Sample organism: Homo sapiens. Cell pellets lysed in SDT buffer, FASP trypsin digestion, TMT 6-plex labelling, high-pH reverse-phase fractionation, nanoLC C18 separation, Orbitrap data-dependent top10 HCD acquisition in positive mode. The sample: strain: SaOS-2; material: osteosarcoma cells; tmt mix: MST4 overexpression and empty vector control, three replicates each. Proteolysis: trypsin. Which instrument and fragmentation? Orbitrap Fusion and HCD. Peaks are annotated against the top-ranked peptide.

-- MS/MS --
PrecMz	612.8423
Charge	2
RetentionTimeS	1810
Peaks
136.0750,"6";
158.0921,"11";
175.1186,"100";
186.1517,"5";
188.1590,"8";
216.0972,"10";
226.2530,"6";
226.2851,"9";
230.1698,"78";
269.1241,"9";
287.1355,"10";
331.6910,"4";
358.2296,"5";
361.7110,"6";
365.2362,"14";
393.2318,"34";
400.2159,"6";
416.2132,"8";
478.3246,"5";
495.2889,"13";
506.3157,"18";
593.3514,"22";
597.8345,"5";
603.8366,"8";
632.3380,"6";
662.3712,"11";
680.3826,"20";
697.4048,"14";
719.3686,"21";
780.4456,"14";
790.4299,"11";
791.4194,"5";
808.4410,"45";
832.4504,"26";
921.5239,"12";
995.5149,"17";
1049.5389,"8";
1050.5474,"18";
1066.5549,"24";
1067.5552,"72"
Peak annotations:
m/z 136.0750: imm. Y
m/z 158.0921: y(1)-NH3
m/z 175.1186: y(1)
m/z 216.0972: int SQ
m/z 230.1698: cleaved tag
m/z 287.1355: y(2)-NH3
m/z 365.2362: a(1)
m/z 393.2318: b(1)
m/z 400.2159: y(3)-NH3
m/z 416.2132: int ISSQ
m/z 478.3246: a(2)
m/z 506.3157: b(2)
m/z 593.3514: b(3)
m/z 603.8366: prec-H2O^2
m/z 632.3380: y(5)
m/z 662.3712: b(4)-H2O
m/z 680.3826: b(4)
m/z 719.3686: y(6)
m/z 780.4456: a(5)
m/z 790.4299: b(5)-H2O
m/z 791.4194: b(5)-NH3
m/z 808.4410: b(5)
m/z 832.4504: y(7)
m/z 921.5239: b(6)
Sequence: [+229.1629]-YISSQIER (0.99)
Formula: C51[13C]4H90N13[15N]O17
Matched intensity: 69%
Cleavages seen: 7 of 7
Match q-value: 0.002
Stretches of unproven order: none